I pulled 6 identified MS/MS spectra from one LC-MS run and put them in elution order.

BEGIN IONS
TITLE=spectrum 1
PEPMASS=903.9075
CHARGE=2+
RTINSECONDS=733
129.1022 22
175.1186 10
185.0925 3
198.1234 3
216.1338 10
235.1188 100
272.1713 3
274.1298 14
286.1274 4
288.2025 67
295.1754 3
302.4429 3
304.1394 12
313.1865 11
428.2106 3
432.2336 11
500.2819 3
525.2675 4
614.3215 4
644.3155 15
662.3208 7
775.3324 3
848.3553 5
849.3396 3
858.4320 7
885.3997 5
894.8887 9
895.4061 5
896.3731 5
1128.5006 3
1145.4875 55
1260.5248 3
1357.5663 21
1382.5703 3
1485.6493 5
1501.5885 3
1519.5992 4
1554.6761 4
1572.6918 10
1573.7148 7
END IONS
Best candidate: HPSKPDPSGEC[+58.0055]NPDLR
Match confidence: 0.90
Protein's organism: Mus musculus; Observed mass: 1805.800 Da
Ions assigned: 175.1186 (y1), 185.0925 (PS internal), 198.1234 (SK-H2O internal), 216.1338 (SK internal), 235.1188 (b2), 288.2025 (y2), 295.1754 (PSK-H2O internal), 304.1394 (b3-H2O), 313.1865 (PSK internal), 428.2106 (SKPD internal), 432.2336 (b4-H2O), 500.2819 (y4), 525.2675 (PSKPD internal), 614.3215 (y5), 644.3155 (b6-H2O), 662.3208 (b6), 775.3324 (y6), 1145.4875 (y10), 1260.5248 (y11), 1357.5663 (y12), 1485.6493 (y13), 1501.5885 (b14-H2O), 1519.5992 (b14), 1554.6761 (y14-H2O), 1572.6918 (y14)

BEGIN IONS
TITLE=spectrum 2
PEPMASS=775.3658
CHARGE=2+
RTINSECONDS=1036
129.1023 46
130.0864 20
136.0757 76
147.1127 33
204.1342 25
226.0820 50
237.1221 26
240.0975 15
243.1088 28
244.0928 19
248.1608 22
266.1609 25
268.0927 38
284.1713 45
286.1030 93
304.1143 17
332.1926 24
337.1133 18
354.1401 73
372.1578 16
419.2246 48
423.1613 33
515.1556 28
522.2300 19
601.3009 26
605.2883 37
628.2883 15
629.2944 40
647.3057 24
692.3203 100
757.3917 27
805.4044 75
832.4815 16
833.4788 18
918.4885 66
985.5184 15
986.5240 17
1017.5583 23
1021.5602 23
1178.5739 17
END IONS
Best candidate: ENQC[+58.0055]VIISGESGAGK
Match confidence: 0.90
Observed mass: 1548.717 Da
Ions assigned: 129.1023 (y1-H2O), 130.0864 (y1-NH3), 147.1127 (y1), 204.1342 (y2), 226.0820 (b2-H2O), 243.1088 (NQ internal), 244.0928 (b2), 332.1926 (y4), 354.1401 (b3-H2O), 419.2246 (y5), 515.1556 (b4-H2O), 605.2883 (y7), 692.3203 (y8), 805.4044 (y9), 918.4885 (y10), 1017.5583 (y11), 1178.5739 (y12)

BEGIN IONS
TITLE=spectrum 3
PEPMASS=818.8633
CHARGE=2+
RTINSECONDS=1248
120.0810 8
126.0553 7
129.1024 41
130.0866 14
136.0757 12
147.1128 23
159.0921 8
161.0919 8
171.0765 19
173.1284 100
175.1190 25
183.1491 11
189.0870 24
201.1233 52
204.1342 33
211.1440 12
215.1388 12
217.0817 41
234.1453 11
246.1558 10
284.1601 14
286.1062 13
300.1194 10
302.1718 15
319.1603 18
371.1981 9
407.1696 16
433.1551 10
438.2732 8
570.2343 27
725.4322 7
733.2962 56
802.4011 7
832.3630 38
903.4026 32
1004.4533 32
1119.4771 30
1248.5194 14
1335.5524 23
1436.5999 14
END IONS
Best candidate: SLTSEDTAVYYC[+58.0055]AR
Match confidence: 0.90
Observed mass: 1635.712 Da
Ions assigned: 136.0757 (imm. Y), 161.0919 (TS-CO internal), 171.0765 (TS-H2O internal), 173.1284 (a2), 175.1190 (y1), 189.0870 (TS internal), 201.1233 (b2), 215.1388 (LT internal), 217.0817 (SE internal), 246.1558 (y2), 284.1601 (b3-H2O), 302.1718 (b3), 407.1696 (y3), 433.1551 (TSED internal), 570.2343 (y4), 733.2962 (y5), 832.3630 (y6), 903.4026 (y7), 1004.4533 (y8), 1119.4771 (y9), 1248.5194 (y10), 1335.5524 (y11), 1436.5999 (y12)

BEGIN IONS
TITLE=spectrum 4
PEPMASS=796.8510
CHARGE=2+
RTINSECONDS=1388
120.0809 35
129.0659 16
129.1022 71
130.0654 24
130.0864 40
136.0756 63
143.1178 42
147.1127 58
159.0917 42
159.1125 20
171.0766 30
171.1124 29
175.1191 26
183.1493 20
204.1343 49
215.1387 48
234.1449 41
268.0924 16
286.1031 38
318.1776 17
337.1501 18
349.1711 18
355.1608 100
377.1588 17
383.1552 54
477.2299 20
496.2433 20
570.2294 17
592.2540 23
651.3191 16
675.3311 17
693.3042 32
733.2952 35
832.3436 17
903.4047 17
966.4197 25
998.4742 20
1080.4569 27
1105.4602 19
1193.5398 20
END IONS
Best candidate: SLASEDSAVYYC[+58.0055]AR
Match confidence: 0.90
Observed mass: 1591.687 Da
Ions assigned: 136.0756 (imm. Y), 175.1191 (y1), 570.2294 (y4), 733.2952 (y5), 903.4047 (y7), 1105.4602 (y9)

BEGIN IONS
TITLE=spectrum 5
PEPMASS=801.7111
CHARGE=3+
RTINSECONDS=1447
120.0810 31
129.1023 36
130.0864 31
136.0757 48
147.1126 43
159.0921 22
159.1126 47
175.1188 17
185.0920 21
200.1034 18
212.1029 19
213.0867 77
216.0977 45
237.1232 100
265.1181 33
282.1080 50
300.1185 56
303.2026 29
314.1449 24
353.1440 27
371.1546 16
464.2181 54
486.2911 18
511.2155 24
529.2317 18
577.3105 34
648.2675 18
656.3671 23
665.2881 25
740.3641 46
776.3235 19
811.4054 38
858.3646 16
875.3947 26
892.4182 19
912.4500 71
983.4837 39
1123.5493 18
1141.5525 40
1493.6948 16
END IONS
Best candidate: TYNTNAQVPDSAGTATAYLC[+58.0055]GVK
Match confidence: 0.90
Observed mass: 2402.111 Da
Ions assigned: 129.1023 (y1-H2O), 130.0864 (y1-NH3), 136.0757 (imm. Y), 147.1126 (y1), 185.0920 (PD-CO internal), 200.1034 (AQ internal), 213.0867 (PD internal), 216.0977 (NT internal), 237.1232 (a2), 265.1181 (b2), 282.1080 (PDS-H2O internal), 300.1185 (PDS internal), 303.2026 (y3), 314.1449 (NAQ internal), 371.1546 (PDSA internal), 464.2181 (y4), 648.2675 (b6-NH3), 665.2881 (b6), 740.3641 (y6), 776.3235 (b7-NH3), 811.4054 (y7), 875.3947 (b8-NH3), 892.4182 (b8), 912.4500 (y8), 983.4837 (y9), 1123.5493 (y11-H2O), 1141.5525 (y11), 1493.6948 (y15-H2O)

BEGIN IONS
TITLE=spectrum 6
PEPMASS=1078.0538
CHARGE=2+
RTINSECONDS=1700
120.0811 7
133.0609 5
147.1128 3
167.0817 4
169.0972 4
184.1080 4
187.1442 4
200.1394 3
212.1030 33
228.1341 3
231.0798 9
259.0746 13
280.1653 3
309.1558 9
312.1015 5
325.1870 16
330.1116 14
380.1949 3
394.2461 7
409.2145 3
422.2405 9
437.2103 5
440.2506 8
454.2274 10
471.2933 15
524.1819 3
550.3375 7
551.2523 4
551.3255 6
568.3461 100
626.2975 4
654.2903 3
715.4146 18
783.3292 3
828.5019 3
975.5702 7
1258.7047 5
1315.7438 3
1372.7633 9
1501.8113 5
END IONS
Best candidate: C[+58.0055]PAPNLEGGPSVFIFPPNIK
Match confidence: 0.90
Observed mass: 2154.093 Da
Ions assigned: 120.0811 (imm. F), 147.1128 (y1), 169.0972 (PA internal), 184.1080 (PN-CO internal), 200.1394 (NL-CO internal), 212.1030 (PN internal), 228.1341 (NL internal), 231.0798 (a2), 259.0746 (b2), 309.1558 (PPN internal), 312.1015 (b3-H2O), 325.1870 (PNL internal), 330.1116 (b3), 380.1949 (PAPN internal), 422.2405 (PPNI internal), 454.2274 (PNLE internal), 471.2933 (y4), 524.1819 (b5-NH3), 551.3255 (y5-NH3), 568.3461 (y5), 626.2975 (a6), 654.2903 (b6), 715.4146 (y6), 783.3292 (b7), 828.5019 (y7), 975.5702 (y8), 1315.7438 (y12), 1372.7633 (y13), 1501.8113 (y14)

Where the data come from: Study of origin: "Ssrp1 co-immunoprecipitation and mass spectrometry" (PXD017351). Species of origin: Mus musculus. Peptides were generated by digestion with trypsin. Fragment spectra were generated by HCD and measured on Q Exactive.